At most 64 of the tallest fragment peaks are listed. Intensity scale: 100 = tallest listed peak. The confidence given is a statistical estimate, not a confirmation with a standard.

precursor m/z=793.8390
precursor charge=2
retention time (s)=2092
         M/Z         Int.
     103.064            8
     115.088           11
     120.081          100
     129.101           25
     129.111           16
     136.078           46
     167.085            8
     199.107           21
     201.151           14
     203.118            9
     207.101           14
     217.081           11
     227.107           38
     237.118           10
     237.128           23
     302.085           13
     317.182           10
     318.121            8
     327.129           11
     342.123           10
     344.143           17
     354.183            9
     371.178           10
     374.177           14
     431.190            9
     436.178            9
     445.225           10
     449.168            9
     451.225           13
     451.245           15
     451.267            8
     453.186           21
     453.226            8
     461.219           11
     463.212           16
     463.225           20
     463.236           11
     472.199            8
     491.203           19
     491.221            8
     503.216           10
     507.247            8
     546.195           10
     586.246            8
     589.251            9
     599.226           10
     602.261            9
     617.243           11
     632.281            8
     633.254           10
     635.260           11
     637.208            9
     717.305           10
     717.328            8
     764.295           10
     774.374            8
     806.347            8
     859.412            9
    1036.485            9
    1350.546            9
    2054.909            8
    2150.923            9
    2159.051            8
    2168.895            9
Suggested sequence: TSEMNAFLDDPEFA [strong, 90%]
Mods: none; Elemental formula: C69H99N15O26S; Calculated monoisotopic mass: 1585.6606 Da; Share of listed intensity explained: 28%; Backbone bonds with an ion: 5 of 13; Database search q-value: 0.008; Organism: Homo sapiens; Order taken from the database: T1-E3, N5-F7, L8-D10, P11-E12, F13-A14
Fragment matches:
mz,ion
237.128,y2
463.225,y4
806.347,y7
318.121,b3
449.168,b4
1350.546,b12
445.225,y4-H2O
546.195,b5-NH3
617.243,b6-NH3
764.295,b7-NH3
342.123,internal DPE
344.143,internal LDD
120.081,imm F

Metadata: Sample source (organism): Homo sapiens. Recorded for this sample: run type: fraction series; strain: IHW09004; material: HLA-homozygous B lymphoblastoid cells; medium: RPMI with 15% fetal bovine serum and sodium pyruvate; extract: HLA-DQ-bound peptides (SPVL3 antibody affinity eluate); fraction: RP-HPLC fraction 25. The samples were not digested with a protease. Acquired on TripleTOF 5600.